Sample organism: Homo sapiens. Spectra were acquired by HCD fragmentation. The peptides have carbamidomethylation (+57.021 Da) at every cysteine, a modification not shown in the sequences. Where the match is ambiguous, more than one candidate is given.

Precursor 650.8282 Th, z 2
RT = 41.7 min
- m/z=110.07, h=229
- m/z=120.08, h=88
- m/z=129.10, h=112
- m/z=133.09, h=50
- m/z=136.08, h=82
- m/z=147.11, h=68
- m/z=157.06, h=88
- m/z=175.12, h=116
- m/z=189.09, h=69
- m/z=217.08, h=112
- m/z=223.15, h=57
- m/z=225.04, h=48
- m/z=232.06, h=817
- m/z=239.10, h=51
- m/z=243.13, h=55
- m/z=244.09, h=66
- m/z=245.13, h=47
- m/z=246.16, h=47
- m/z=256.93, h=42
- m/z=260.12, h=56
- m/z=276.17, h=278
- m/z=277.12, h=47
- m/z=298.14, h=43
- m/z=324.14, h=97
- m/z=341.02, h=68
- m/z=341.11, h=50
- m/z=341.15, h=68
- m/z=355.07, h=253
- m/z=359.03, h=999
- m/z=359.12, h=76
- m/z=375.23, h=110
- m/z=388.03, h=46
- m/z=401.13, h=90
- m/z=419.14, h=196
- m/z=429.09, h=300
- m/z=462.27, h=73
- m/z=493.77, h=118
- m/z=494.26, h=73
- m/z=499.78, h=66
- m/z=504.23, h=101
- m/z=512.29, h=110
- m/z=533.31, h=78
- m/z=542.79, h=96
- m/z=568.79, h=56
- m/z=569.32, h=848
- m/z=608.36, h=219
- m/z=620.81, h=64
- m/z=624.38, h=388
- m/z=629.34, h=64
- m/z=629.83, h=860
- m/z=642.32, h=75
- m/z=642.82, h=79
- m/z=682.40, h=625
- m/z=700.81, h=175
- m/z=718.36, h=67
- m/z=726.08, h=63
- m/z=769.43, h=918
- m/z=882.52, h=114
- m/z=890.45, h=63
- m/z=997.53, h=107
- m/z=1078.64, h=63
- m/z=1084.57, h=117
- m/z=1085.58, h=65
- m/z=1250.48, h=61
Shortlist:
1. [+42.0106]-SSSDLSLGHVTR (very high, 99%)
Modifications: acetylation on the N-terminus | Theoretical neutral mass: 1299.6419 Da | Intensity explained: 40% | Organism: Homo sapiens | Observed mass: 1299.642 Da
Explained peaks:
769.43: y7
569.32: y5
682.40: y6
276.17: y2
110.07: imm. H
419.14: b4
1084.57: y10
175.12: y1
882.52: y8
217.08: b2
375.23: y3
512.29: y4
997.53: y9
542.79: y10++
401.13: b4-H2O
642.82: p-NH3++ iso1
642.32: p-NH3++
189.09: a2